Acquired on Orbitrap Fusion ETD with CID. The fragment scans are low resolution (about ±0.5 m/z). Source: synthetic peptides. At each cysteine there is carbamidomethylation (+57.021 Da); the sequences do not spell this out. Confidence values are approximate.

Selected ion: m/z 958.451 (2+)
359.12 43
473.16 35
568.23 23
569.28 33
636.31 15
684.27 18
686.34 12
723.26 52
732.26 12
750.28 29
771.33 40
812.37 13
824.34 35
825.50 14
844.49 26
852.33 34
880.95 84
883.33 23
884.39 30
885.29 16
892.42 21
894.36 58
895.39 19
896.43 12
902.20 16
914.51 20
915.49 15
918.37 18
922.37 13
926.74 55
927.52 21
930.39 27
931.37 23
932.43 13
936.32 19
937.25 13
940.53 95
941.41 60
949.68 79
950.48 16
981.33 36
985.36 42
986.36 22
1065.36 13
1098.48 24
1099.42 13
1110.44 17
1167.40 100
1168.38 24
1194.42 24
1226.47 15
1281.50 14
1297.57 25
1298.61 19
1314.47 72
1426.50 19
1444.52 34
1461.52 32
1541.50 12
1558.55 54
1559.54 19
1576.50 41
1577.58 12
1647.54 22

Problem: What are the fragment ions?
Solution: y4 = 569.28, y5 = 684.27, y6 = 771.33, y7 = 884.39, y8 = 985.36, y9 = 1098.48, y10 = 1226.47, y11 = 1297.57, y12 = 1444.52, y12 2+ = 723.26, y14 2+ = 844.49, parent-H2O 2+ = 949.68, y7 isotope = 885.29, y8 isotope = 986.36, y9 isotope = 1099.42, y11 isotope = 1298.61

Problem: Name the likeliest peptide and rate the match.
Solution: VENEFAQLTLSDHEQR [90%]

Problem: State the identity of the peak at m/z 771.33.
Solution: Peak at m/z 771.33, assigned y6: the last 6 residues (SDHEQR), charge 1+.

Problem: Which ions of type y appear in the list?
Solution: y4, y5, y6, y7, y8, y9, y10, y11, y12 and y14.